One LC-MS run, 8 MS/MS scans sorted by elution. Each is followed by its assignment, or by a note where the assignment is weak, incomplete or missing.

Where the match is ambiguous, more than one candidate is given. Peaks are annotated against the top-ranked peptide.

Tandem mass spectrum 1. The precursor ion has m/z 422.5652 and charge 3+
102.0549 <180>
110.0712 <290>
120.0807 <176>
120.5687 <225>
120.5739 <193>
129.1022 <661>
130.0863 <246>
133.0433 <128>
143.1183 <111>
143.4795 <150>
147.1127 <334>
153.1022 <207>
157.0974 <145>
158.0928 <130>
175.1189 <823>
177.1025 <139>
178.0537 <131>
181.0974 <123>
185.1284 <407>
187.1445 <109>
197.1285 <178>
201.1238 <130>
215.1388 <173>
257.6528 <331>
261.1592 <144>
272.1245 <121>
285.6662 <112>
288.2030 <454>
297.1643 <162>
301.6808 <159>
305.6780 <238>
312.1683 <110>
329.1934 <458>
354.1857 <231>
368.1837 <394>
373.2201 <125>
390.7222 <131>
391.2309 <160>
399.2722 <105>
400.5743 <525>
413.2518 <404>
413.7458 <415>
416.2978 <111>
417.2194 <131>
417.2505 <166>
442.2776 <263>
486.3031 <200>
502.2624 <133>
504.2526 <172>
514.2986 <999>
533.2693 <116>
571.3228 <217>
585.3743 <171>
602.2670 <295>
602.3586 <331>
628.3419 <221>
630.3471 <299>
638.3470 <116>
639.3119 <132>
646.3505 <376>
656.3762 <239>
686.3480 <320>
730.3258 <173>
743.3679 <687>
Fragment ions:
- y1, 175.1189
- y2, 288.2030
- y3, 417.2505
- y4, 514.2986
- y4++, 257.6528
- y5, 628.3419
- b5, 638.3470
- y1-NH3, 158.0928
- b6-NH3++, 368.1837
- E immonium, 102.0549
- H immonium, 110.0712
- C(cam) immonium, 133.0433
Best candidate: KIHC[Carbamidomethyl]VNPEIR (prob. 99%)
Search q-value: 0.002
Peptide ends: one end was not made by the enzyme

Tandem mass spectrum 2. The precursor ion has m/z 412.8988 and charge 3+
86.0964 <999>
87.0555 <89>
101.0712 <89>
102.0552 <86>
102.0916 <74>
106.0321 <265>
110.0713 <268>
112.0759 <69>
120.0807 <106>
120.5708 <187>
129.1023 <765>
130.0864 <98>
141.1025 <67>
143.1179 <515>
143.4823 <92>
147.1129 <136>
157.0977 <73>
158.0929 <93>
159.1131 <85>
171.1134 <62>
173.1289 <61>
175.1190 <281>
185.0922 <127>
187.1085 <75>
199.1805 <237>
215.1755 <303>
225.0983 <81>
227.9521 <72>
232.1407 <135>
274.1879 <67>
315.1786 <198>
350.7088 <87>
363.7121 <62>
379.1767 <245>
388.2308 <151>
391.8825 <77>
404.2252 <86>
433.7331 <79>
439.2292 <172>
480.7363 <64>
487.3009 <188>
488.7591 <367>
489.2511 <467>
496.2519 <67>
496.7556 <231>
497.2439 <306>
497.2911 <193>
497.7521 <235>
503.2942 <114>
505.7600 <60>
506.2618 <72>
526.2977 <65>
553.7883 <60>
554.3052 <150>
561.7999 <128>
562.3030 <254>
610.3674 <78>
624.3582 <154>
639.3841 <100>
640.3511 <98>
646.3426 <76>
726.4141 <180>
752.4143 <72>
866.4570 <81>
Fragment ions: nothing assigned
Best candidate: no confident match

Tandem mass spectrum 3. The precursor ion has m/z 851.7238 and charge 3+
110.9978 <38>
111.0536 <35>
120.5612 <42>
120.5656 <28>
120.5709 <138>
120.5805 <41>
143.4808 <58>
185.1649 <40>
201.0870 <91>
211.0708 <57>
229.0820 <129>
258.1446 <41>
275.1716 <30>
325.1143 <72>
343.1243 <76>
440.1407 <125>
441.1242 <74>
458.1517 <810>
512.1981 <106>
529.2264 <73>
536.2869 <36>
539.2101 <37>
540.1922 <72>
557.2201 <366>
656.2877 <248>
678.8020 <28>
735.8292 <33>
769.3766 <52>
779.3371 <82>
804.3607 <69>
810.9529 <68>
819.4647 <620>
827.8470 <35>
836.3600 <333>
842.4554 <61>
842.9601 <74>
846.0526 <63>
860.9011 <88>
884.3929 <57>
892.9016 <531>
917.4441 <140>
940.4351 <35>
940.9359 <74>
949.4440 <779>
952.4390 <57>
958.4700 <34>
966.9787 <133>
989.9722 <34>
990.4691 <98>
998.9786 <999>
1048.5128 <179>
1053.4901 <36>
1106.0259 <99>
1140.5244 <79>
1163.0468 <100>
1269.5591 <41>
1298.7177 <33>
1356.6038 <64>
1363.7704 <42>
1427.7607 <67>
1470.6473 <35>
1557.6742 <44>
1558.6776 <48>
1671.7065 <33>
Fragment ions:
- y4, 536.2869
- y8, 952.4390
- y9, 1053.4901
- y10, 1140.5244
- y11, 1269.5591
- y12, 1356.6038
- y12++, 678.8020
- y13, 1470.6473
- y13++, 735.8292
- y14, 1557.6742
- y14++, 779.3371
- y15, 1671.7065
- y15++, 836.3600
- y16++, 892.9016
- y17++, 949.4440
- y18++, 998.9786
- y19++, 1048.5128
- y20++, 1106.0259
- y21++, 1163.0468
- b2, 229.0820
- b3, 343.1243
- b4, 458.1517
- b5, 557.2201
- b6, 656.2877
- b7, 769.3766
- y15-CH4SO++, 804.3607
- y15-NH3++, 827.8470
- y16-CH4SO++, 860.9011
- y16-NH3++, 884.3929
- y17-CH4SO++, 917.4441
- y17-H2O++, 940.4351
- y17-NH3++, 940.9359
- y18-CH4SO++, 966.9787
- y18-H2O++, 989.9722
- y18-NH3++, 990.4691
- b2-H2O, 211.0708
- b3-H2O, 325.1143
- b4-H2O, 440.1407
- b4-NH3, 441.1242
- b5-H2O, 539.2101
- b5-NH3, 540.1922
- a2, 201.0870
- a5, 529.2264
- prec-NH3+++, 846.0526
- y14 iso1, 1558.6776
Best candidate: [Delta:H(2)C(2)]-DSNDVVILNSNSESTTGEENKM[Oxidation]K (prob. 60%)

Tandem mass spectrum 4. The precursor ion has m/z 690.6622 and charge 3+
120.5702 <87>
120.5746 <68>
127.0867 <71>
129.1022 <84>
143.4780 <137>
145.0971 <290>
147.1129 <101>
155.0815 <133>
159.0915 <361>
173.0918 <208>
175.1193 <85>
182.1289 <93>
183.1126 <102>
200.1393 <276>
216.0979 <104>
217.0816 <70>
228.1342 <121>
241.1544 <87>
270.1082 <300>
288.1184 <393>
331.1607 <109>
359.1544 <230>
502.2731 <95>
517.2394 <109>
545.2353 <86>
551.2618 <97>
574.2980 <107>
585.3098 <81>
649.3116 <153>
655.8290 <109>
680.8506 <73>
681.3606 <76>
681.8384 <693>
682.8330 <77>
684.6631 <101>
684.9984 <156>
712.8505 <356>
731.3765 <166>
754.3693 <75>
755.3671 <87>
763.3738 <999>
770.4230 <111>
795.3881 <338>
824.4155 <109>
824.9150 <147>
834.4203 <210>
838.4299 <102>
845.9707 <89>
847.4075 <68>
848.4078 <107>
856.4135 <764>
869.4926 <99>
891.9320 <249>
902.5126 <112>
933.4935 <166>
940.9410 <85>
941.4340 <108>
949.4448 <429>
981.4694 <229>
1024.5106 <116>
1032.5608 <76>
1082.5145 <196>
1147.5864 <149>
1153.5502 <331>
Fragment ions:
- y1, 175.1193
- y4, 502.2731
- y5, 649.3116
- y6, 834.4203
- y7, 933.4935
- y8, 1032.5608
- y9, 1147.5864
- y9++, 574.2980
- y10++, 655.8290
- y11++, 712.8505
- y12++, 763.3738
- y13++, 856.4135
- y14++, 891.9320
- y15++, 949.4448
- b2, 173.0918
- b3, 288.1184
- b4, 359.1544
- b5, 545.2353
- y5-CH4SO, 585.3098
- y6-CH4SO, 770.4230
- y7-CH4SO, 869.4926
- y11-CH4SO++, 680.8506
- y12-CH4SO++, 731.3765
- y12-H2O++, 754.3693
- y13-CH4SO++, 824.4155
- y13-H2O++, 847.4075
- y15-NH3++, 940.9410
- b2-H2O, 155.0815
- b3-H2O, 270.1082
- a2, 145.0971
- a4, 331.1607
- a5, 517.2394
- prec-H2O+++, 684.6631
- int. TN, 216.0979
- int. TD, 217.0816
- W immonium, 159.0915
- prec-H2O+++ iso1, 684.9984
- y13-CH4SO++ iso1, 824.9150
Best candidate: ATDAWTNYDVVK[Carbamidomethyl]M[Oxidation]NVNR (prob. 75%)

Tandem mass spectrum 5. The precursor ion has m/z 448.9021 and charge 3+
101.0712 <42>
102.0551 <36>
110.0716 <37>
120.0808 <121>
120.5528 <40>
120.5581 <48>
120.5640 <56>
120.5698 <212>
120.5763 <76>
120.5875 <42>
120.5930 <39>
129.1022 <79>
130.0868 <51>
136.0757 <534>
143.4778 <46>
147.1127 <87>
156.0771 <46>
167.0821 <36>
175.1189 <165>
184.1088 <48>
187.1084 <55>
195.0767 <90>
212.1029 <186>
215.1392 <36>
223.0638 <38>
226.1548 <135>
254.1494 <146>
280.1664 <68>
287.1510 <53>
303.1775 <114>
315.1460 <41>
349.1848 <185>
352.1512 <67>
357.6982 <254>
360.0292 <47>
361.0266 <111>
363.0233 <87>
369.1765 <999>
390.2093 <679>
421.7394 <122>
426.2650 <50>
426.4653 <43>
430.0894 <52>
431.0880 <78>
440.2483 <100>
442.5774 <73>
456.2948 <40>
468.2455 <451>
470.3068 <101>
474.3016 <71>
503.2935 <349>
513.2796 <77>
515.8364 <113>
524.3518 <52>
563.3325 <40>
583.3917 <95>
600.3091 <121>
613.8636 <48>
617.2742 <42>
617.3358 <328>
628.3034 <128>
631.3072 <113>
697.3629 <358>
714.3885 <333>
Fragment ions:
- y1, 175.1189
- y2, 303.1775
- y3, 390.2093
- y4, 503.2935
- y5, 617.3358
- y6, 714.3885
- y6++, 357.6982
- b2, 254.1494
- b3, 369.1765
- b4, 468.2455
- b5, 631.3072
- y5-NH3, 600.3091
- y6-NH3, 697.3629
- y6-NH3++, 349.1848
- b3-NH3, 352.1512
- a2, 226.1548
- a4, 440.2483
- int. PN-CO, 184.1088
- int. PN, 212.1029
- Q immonium, 101.0712
- Y immonium, 136.0757
Best candidate: [Delta:H(2)C(2)]-NLDVYPNISQR (prob. 90%)
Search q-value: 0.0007

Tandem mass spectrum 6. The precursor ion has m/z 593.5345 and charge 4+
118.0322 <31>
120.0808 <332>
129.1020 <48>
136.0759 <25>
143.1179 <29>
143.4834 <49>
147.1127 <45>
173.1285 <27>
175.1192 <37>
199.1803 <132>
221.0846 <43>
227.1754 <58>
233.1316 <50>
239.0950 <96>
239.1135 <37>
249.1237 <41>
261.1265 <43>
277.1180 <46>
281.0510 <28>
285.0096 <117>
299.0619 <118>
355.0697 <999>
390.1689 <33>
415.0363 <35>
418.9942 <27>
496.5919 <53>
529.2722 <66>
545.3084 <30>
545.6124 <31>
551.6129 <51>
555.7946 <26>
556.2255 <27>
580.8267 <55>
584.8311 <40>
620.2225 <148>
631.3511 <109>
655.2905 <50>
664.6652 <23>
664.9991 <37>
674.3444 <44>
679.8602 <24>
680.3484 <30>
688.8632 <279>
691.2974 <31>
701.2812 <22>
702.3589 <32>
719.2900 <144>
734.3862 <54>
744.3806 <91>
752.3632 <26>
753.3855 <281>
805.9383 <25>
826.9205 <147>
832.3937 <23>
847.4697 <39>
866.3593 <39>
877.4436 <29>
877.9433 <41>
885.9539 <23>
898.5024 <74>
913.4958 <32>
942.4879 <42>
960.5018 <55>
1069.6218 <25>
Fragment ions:
- y1, 147.1127
- y5, 734.3862
- y6, 847.4697
- y8++, 545.3084
- y9++, 580.8267
- y10++, 631.3511
- y11++, 688.8632
- y12++, 753.3855
- y13++, 826.9205
- y13+++, 551.6129
- b2, 261.1265
- b3, 390.1689
- b5, 620.2225
- b6, 719.2900
- b7, 866.3593
- y1-H2O, 129.1020
- y11-H2O++, 679.8602
- y11-NH3++, 680.3484
- y12-H2O++, 744.3806
- b5-CH4SO, 556.2255
- b6-CH4SO, 655.2905
- b6-H2O, 701.2812
- a2, 233.1316
- a6, 691.2974
- int. FE-CO, 249.1237
- int. FE, 277.1180
- F immonium, 120.0808
Best candidate: M[Oxidation]LEDDVFEDTANKIC[Carbamidomethyl]K[Carbamidomethyl]LEK (prob. 50%); or M[Oxidation]LEDDVFEDTANKIC[Carbamidomethyl]KLE[Carbamidomethyl]K (prob. 20%)
Localization is not certain.

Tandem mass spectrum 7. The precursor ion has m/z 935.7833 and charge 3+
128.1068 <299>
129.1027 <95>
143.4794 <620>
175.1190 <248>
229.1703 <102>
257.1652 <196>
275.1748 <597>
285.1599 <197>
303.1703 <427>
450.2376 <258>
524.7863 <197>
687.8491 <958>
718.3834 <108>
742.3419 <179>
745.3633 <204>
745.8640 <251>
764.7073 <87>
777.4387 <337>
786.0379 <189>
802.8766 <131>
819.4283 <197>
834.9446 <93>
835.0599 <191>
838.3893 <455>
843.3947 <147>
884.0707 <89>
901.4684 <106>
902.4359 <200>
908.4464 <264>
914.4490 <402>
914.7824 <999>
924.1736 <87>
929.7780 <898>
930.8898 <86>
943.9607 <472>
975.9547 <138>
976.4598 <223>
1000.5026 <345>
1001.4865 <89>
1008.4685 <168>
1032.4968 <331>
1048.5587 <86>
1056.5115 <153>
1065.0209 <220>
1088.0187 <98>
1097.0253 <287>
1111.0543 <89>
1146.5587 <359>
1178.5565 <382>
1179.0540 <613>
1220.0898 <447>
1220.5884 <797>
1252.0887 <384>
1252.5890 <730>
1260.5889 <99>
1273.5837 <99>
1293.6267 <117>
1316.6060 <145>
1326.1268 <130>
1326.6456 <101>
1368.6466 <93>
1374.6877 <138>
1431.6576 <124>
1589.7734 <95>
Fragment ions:
- y1, 175.1190
- y6, 777.4387
- y8, 1048.5587
- y8++, 524.7863
- y11, 1374.6877
- y11++, 687.8491
- y12++, 745.3633
- y13++, 802.8766
- y14++, 838.3893
- y15++, 902.4359
- y16++, 975.9547
- y17++, 1032.4968
- y18++, 1097.0253
- y19++, 1178.5565
- y19+++, 786.0379
- y20++, 1252.0887
- y20+++, 835.0599
- b2, 303.1703
- b3, 450.2376
- b5, 742.3419
- b10, 1316.6060
- b11, 1431.6576
- y9-NH3, 1146.5587
- y16-CH4SO++, 943.9607
- y17-CH4SO++, 1000.5026
- y18-CH4SO++, 1065.0209
- y18-H2O++, 1088.0187
- y20-CH4SO++, 1220.0898
- b2-H2O, 285.1599
- a1, 128.1068
- a2, 275.1748
- prec-CH4SO+++, 914.4490
- prec-H2O+++, 929.7780
- y12++ iso1, 745.8640
- prec-CH4SO+++ iso1, 914.7824
- y16++ iso1, 976.4598
- y19++ iso1, 1179.0540
- y20-CH4SO++ iso1, 1220.5884
- y20++ iso1, 1252.5890
Best candidate: [Acetyl]-LFFYEIM[Oxidation]KADDNPDRDWFGVIR (prob. 70%)

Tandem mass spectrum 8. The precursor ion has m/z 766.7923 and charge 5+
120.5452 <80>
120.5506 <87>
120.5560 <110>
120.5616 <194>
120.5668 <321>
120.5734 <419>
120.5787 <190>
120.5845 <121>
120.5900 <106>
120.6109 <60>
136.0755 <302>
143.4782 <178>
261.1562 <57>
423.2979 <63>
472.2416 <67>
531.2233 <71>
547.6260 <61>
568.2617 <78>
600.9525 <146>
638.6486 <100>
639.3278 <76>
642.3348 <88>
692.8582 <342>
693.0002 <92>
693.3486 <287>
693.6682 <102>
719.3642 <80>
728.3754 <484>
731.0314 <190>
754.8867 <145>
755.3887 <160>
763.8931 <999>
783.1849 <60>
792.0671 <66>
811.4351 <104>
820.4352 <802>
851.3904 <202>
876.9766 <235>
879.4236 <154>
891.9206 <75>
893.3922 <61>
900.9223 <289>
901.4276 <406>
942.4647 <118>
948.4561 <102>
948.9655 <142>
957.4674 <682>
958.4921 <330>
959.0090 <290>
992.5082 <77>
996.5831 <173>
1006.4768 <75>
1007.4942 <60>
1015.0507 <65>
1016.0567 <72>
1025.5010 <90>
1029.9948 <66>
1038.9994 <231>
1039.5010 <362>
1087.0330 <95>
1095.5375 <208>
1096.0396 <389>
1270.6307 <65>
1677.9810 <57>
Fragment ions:
- y2, 261.1562
- y8, 942.4647
- y11++, 642.3348
- y12++, 692.8582
- y13++, 728.3754
- y14++, 763.8931
- y15++, 820.4352
- y16++, 876.9766
- y18++, 1015.0507
- b15+++, 568.2617
- b16++, 901.4276
- b18++, 1039.5010
- b19++, 1096.0396
- b19+++, 731.0314
- y13-H2O++, 719.3642
- y14-H2O++, 754.8867
- y14-NH3++, 755.3887
- y15-H2O++, 811.4351
- b17-H2O++, 948.9655
- b19-H2O++, 1087.0330
- Y immonium, 136.0755
Best candidate: AM[Oxidation]NGVTEK[Carbamyl]DRPSVEEVIYLLAATELVHVDSDKNK (prob. 15%); or [Carbamyl]-AM[Oxidation]NGVTEKDRPSVEEVIYLLAATELVHVDSDKNK (prob. 10%)
Localization is not certain.

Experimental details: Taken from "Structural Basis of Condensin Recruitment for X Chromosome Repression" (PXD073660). The sample is from Caenorhabditis elegans. The study asks how the C. elegans dosage compensation condensin IDC is recruited to the X chromosomes and identifies SDC-3 as an adaptor binding the DPY-27 elbow. Purified recombinant condensin IDC subcomplexes and SDC-3 fragments were cross-linked with BS3 and analysed by cross-linking mass spectrometry to support cryo-EM structural modelling. Sample details: treatment: BS3 cross-linking; dose: 0.5 mM BS3; extract: in-gel trypsin digest of cross-linked bands. Digestion was done with trypsin. Acquired on Orbitrap Ascend.